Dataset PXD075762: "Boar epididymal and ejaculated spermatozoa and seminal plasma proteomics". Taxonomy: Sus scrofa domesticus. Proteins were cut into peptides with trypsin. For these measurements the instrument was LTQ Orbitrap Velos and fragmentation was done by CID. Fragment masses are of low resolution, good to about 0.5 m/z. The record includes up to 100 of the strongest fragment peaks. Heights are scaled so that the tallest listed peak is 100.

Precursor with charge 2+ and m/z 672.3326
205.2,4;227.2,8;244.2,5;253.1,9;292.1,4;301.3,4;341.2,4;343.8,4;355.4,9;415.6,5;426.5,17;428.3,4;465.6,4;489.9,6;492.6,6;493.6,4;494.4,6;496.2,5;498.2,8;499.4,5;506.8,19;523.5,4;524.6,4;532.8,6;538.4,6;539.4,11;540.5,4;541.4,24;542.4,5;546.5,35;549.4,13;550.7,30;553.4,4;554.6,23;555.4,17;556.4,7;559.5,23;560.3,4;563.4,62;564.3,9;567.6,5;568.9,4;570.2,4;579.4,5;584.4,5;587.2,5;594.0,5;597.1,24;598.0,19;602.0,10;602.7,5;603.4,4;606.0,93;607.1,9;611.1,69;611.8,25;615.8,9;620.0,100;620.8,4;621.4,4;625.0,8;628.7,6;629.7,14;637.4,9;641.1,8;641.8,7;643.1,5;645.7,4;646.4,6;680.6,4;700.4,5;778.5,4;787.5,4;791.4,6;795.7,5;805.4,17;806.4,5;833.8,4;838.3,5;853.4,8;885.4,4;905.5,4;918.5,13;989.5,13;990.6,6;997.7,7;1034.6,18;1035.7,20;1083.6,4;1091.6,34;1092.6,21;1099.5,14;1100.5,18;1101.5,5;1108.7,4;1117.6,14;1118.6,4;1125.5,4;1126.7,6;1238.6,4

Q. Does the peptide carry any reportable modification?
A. No, none.

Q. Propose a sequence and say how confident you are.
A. LIQAIDHNEGFS, probability 99%

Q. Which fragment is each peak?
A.
b2	227.2
y2	253.1
b3	355.4
b4	426.5
b5	539.4
b5 13C	540.5
b10^2	546.5
y5	553.4
y10^2	559.5
y11^2	615.8
b11^2	620.0
b6-NH3	637.4
y7	805.4
y7 13C	806.4
b8	905.5
y8	918.5
y9	989.5
y9 13C	990.6
b9	1034.6
b10	1091.6
b10 13C	1092.6
y10-H2O	1099.5
y10-NH3	1100.5
y10-NH3 13C	1101.5
y10	1117.6
y10 13C	1118.6
b11	1238.6

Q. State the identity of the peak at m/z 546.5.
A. mz=546.5; ion=b10^2; description=the first 10 residues (LIQAIDHNEG), charge 2+

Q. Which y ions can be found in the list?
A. y2, y5, y7, y8, y9, y10 and y11.

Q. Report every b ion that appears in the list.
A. b2, b3, b4, b5, b8, b9, b10 and b11.